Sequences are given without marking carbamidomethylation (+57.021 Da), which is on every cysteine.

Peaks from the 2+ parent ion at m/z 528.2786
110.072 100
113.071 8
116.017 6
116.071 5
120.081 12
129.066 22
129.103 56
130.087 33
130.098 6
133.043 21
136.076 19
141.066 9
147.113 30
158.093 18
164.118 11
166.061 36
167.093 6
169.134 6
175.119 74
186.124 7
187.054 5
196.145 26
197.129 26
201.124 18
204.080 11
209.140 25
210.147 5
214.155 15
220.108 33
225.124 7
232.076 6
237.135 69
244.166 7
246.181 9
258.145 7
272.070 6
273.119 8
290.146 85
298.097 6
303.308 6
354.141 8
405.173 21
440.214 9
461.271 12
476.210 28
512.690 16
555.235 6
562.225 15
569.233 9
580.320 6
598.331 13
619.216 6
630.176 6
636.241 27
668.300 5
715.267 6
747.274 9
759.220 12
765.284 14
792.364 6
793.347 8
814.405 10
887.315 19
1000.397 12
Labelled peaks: 147.113 y1 +K, 246.181 y2 +V, 461.271 y4 +TN, 598.331 y5 +H, 814.405 y7 +TD, 129.103 y1-18, 130.087 y1-17, 580.320 y5-18, 225.124 b2-17, 440.214 b4-18, 792.364 b7-18, 793.347 b7-17, 214.155 a2, 354.141 int. TDH, 110.072 imm(H)
Peptide call: QLTDHTNVK
Posterior probability: 99%
Theoretical neutral mass: 1054.5407 Da; Matched intensity: 28%; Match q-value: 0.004; From protein: Dipeptidyl peptidase 4 (Dpp4, P28843); Location: 429-437; Stretches of unproven order: Q1-L2, T3-D4, T6-N7

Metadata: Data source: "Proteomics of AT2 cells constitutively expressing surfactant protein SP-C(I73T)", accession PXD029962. The sample was taken from Mus musculus. Experimental condition: strain: C57BL/6J; material: isolated lung alveolar type 2 cells; genotype: Sftpc I73T knock-in with Emc3 deletion in AT2 cells (I73T/CreERT;Emc3 flox/flox). The peptides result from digestion with trypsin. The instrument was Q Exactive HF, and the fragmentation method was HCD.